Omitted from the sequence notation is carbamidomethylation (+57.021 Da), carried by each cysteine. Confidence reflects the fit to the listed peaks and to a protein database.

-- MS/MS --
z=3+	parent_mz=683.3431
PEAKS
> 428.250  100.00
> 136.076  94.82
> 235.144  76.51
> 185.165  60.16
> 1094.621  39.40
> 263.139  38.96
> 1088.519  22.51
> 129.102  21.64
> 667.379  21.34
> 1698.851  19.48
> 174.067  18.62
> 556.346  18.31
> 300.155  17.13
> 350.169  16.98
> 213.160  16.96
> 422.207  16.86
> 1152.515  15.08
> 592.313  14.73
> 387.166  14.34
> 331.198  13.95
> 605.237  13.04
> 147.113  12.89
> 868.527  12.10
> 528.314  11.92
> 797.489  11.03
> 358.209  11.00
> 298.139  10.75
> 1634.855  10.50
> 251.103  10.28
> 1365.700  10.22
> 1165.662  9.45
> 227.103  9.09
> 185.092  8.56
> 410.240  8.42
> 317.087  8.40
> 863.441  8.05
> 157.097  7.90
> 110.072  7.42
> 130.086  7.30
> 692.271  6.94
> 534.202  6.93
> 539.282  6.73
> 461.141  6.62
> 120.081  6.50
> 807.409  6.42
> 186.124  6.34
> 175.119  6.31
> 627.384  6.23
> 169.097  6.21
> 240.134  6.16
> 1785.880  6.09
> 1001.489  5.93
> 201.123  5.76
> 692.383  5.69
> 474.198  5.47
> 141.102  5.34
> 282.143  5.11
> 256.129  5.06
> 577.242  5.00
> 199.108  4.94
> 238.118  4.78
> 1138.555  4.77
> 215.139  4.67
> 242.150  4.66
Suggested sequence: VYSPAW(diox)M(ox)APEALQKPPSK [0.85]
Mods: dioxidation on W6 and oxidation on M7
Backbone bonds with an ion: 10 of 17
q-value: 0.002
From protein: Integrin-linked protein kinase (LOC118272713, A0A2H1V9X2)
Observed mass: 2047.007 Da
Residues whose order the peaks leave open: V1-Y2, P4-M7, P9-E10, L12-Q13, P16-S17
Marked peaks:
147.113	y1+
331.198	y3+
428.250	y4+
556.346	y5+
797.489	y7+
868.527	y8+
1094.621	y10+
1165.662	y11+
1698.851	y15+
1785.880	y16+
263.139	b2+
350.169	b3+
129.102	y1-H2O+
130.086	y1-NH3+
157.097	y3-H2O++
410.240	y4-H2O+
667.379	y6-NH3+
1634.855	y15-CH4SO+
235.144	a2+
141.102	PA-CO internal
169.097	PA internal
185.092	SP internal
199.108	PE-CO internal
227.103	PE internal
238.118	SPA-H2O internal
242.150	LQ internal
251.103	YS internal
256.129	SPA internal
282.143	PPS internal
298.139	APE internal
387.166	PAW(diox) internal
474.198	SPAW(diox) internal
534.202	PAW(diox)M(ox) internal
539.282	PEALQ internal
605.237	PAW(diox)M(ox)A internal
136.076	imm Y

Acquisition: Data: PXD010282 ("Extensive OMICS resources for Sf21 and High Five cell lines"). Species in the dataset: Spodoptera frugiperda and Trichoplusia ni. Sample details: strain: Sf21; material: cells; extract: tryptic peptides, high pH reversed-phase prefractionated; method: MaxQuant Andromeda peak list, HCD FTMS. The protein sample was treated with trypsin for digestion. Note that fragments of known charge are reported as if singly charged.